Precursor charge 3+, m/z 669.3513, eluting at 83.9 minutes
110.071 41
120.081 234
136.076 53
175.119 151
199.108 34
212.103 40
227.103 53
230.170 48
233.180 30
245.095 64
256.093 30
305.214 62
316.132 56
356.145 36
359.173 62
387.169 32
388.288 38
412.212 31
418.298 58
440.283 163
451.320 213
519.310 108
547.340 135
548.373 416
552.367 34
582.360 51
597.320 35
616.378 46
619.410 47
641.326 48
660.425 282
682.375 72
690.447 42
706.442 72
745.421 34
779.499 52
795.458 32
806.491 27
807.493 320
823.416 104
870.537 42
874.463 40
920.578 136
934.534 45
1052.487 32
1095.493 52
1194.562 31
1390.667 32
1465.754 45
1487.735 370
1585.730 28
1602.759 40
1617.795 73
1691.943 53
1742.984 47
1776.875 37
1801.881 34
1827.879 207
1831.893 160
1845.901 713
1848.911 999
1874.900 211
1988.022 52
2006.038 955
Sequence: (+304.21)-VDYLVSEEEINLTR with a sodium ion in place of a proton (+21.982 Da); the site is not settled (90%)
From protein: Synaptojanin-2-binding protein (Synj2bp, Q9WVJ4)
Position in protein: 5-18
Protein's organism: Rattus norvegicus
Precursor neutral mass: 2005.032 Da
Ion assignments: 175.119 is y1 | 616.378 is y5 | 745.421 is y6 | 874.463 is y7 | 1487.735 is y12 | 1602.759 is y13 | 519.310 is b2 | 682.375 is b3 | 795.458 is b4 | 1390.667 is b9 | 1617.795 is b11 | 1095.493 is y9-NH3 | 1194.562 is y10-NH3 | 1585.730 is y13-NH3 | 2006.038 is parent | 136.076 is immonium Y | 305.214 is cleaved tag

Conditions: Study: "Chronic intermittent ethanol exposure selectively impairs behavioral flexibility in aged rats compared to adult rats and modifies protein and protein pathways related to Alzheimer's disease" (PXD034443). Origin (species): Rattus norvegicus. Sample details: material: hippocampus; time: aged (70 weeks old at start); tmt mix: ethanol gavage and water gavage rats; fraction: 16. Digestion enzyme: trypsin. Analysis was carried out on Q Exactive HF.